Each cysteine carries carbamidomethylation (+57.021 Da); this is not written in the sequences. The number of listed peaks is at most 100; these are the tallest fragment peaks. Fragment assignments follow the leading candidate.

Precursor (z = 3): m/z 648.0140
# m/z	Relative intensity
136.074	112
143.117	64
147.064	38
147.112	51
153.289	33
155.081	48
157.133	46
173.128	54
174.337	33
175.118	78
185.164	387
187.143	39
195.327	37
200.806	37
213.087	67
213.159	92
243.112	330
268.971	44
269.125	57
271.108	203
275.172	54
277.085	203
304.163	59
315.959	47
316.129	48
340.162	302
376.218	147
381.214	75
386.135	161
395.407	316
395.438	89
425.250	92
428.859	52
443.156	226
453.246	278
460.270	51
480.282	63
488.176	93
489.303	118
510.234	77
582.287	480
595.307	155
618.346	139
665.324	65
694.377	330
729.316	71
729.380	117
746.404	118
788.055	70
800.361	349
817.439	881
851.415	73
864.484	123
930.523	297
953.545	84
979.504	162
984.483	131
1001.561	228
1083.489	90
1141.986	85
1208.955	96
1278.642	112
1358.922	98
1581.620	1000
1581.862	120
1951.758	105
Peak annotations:
y_1: 147.112
a_2: 185.164
b_2: 213.159
internal-PGGG: 269.125
y_2: 275.172
internal-PGGGA: 340.162
y_3: 376.218
internal-PGGGAI: 453.246
y_4: 489.303
y_5: 618.346
y_6-NH3: 729.380
y_6: 746.404
y_7: 817.439
y_8: 930.523
y_9: 1001.561
Best match: LVPGGGAIEM(ox)ALAQELTQK
ID confidence: near certain, 99%
Mods: oxidation on M10
Formula: C84H144N22O28S
Theoretical neutral mass: 1941.0241 Da
Error: -2.0 ppm
Explained intensity: 33%
Backbone bonds with an ion: 10 of 18
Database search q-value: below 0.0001
From protein: T-complex protein 1 subunit gamma (A0A3Q0KEY1)
Observed mass: 1941.020 Da
Order taken from the database: L1-V2, P3-M10

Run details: In terms of species, the sample is from Schistosoma mansoni. Experimental condition: material: esophageal fragment of adult worm; time: adult, 45 days after mouse infection. The sample was digested using trypsin. Source instrument: Q Exactive HF.